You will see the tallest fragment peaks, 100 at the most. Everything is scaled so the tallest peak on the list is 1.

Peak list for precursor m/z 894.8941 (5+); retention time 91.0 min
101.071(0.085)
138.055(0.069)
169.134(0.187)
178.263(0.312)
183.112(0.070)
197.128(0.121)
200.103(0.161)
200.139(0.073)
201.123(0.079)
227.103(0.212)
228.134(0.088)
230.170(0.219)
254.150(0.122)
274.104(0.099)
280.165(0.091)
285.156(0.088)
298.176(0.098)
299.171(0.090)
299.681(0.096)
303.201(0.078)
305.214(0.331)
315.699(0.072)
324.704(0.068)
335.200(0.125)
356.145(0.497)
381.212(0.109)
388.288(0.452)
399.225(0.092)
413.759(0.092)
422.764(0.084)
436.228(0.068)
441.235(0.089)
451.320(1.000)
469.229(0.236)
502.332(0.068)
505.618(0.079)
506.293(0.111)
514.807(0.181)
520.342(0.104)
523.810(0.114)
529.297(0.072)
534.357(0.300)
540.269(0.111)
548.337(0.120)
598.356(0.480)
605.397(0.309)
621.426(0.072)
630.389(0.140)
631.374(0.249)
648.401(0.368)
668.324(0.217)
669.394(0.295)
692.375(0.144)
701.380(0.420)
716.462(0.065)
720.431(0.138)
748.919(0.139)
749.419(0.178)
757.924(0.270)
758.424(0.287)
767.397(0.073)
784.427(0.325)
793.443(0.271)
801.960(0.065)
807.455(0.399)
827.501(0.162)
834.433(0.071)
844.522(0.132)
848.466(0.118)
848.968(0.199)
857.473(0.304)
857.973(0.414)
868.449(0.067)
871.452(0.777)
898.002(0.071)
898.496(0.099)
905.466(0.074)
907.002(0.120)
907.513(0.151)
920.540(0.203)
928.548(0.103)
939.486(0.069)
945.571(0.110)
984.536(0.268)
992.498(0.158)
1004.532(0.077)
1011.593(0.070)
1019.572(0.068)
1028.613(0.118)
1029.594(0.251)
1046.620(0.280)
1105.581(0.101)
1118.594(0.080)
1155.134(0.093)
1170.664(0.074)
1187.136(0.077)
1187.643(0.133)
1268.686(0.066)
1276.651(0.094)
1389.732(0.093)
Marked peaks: 101.071 = a1 | 169.134 = int. PV-CO | 183.112 = int. VT-H2O | 197.128 = int. PV | 200.103 = int. AQ | 200.139 = int. QV-CO | 201.123 = int. VT | 227.103 = int. PE | 228.134 = int. QV | 274.104 = int. SDA | 280.165 = int. PVT-H2O | 285.156 = int. IGN | 298.176 = int. PVT | 299.171 = int. AQV | 299.681 = y2++ | 303.201 = y3-CH4SO++ | 305.214 = tag ion | 315.699 = b3-H2O++ | 324.704 = b3++ | 335.200 = y3++ | 356.145 = int. PEE | 399.225 = int. PVTT | 413.759 = b5-H2O++ | 422.764 = b5++ | 436.228 = y5++ | 451.320 = y1 | 469.229 = int. PEEI | 502.332 = int. SK[TMTpro]-H2O | 514.807 = b7-H2O++ | 520.342 = int. SK[TMTpro] | 523.810 = b7++ | 534.357 = y2-CH4SO | 540.269 = int. PEEIA | 548.337 = int. DK[TMTpro] | 598.356 = y2 | 605.397 = y3-CH4SO | 630.389 = b3-H2O | 631.374 = b3-NH3 | 648.401 = b3 | 668.324 = int. PEEIAQ | 669.394 = y3 | 692.375 = b10-H2O++ | 701.380 = b10++ | 716.462 = int. SK[TMTpro]PV | 748.919 = b11-H2O++ | 749.419 = b11-H2O++ M+1 | 757.924 = b11++ | 758.424 = b11++ M+1 | 767.397 = y4-NH3 | 784.427 = y4 | 793.443 = b12++ | 807.455 = y5-CH4SO | 827.501 = b5-NH3 | 844.522 = b5 | 848.466 = b13-H2O++ | 848.968 = b13-H2O++ M+1 | 857.473 = b13++ | 857.973 = b13++ M+1 | 871.452 = y5 | 898.002 = b14-H2O++ | 898.496 = b14-NH3++ | 907.002 = b14++ | 920.540 = y6-CH4SO | 928.548 = b6-NH3 | 945.571 = b6 | 984.536 = y6 | 1028.613 = b7-H2O | 1029.594 = b7-NH3 | 1046.620 = b7 | 1155.134 = y17-CH4SO++ | 1187.136 = y17++ | 1187.643 = y17++ M+1 | 1268.686 = y9
Matches: {"QSK[TMTpro]PVTTPEEIAQVATISANGDK[TMTpro]DIGNIISDAM[Oxidation]K[TMTpro]": "high"}
Mods: a TMTpro tag on K3, a TMTpro tag on K23, oxidation on M33 and a TMTpro tag on K34; Elemental formula: C174[13C]21H328N44[15N]6O65S; Theoretical neutral mass: 4469.4145 Da; Mass error: +4.4 ppm; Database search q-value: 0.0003; Protein match: 60 kDa heat shock protein, mitochondrial (Hspd1, P63038); Residues: 158-191; Protein's organism: Mus musculus; Precursor neutral mass: 4469.434 Da

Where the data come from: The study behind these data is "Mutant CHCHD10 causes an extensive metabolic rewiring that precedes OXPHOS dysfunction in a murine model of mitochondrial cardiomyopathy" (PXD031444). Species of origin: Mus musculus. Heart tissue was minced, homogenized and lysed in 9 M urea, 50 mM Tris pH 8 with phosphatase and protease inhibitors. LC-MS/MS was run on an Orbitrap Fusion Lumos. Experimental condition: material: heart. The digestion used trypsin. The mass spectrometer used was Orbitrap Fusion Lumos, with HCD as the fragmentation method.